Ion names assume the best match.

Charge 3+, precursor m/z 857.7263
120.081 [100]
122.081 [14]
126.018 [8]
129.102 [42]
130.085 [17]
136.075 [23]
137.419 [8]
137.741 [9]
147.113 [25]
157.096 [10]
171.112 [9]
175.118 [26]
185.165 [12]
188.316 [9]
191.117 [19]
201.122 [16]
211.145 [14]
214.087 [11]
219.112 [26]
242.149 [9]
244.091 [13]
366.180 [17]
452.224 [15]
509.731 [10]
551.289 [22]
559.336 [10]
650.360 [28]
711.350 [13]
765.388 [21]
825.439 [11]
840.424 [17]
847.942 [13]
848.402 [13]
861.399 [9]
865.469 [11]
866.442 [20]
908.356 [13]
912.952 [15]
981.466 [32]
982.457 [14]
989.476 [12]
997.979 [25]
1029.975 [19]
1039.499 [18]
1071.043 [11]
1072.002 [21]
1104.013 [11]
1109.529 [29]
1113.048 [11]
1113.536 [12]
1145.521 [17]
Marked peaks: 175.118 -> y1 +R, 452.224 -> y3 +YN, 551.289 -> y4 +V, 650.360 -> y5 +V, 765.388 -> y6 +D, 866.442 -> y7 +T, 981.466 -> y8 +D, 1109.529 -> y9 +Q, 912.952 -> y15²⁺, 1029.975 -> y17²⁺ +SM(ox), 219.112 -> b2 +FA, 366.180 -> b3 +F, 997.979 -> y17-CH4SO²⁺, 191.117 -> a2, 242.149 -> internal-LQ, 244.091 -> internal-QD, 120.081 -> Imm-F, 136.075 -> Imm-Y
Peptide: FAFM(ox)SM(ox)GRPEYLQDTDVVYNR - 0.99
PTMs: oxidation on M4 and oxidation on M6
Theoretical neutral mass: 2570.1570 Da
Precursor error: +0.0 ppm
Backbone bonds with an ion: 12 of 20
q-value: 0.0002

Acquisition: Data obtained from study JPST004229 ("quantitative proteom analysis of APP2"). Sample species: Arabidopsis thaliana. Cleaved with trypsin. Measured on Orbitrap Exploris 480 (HCD).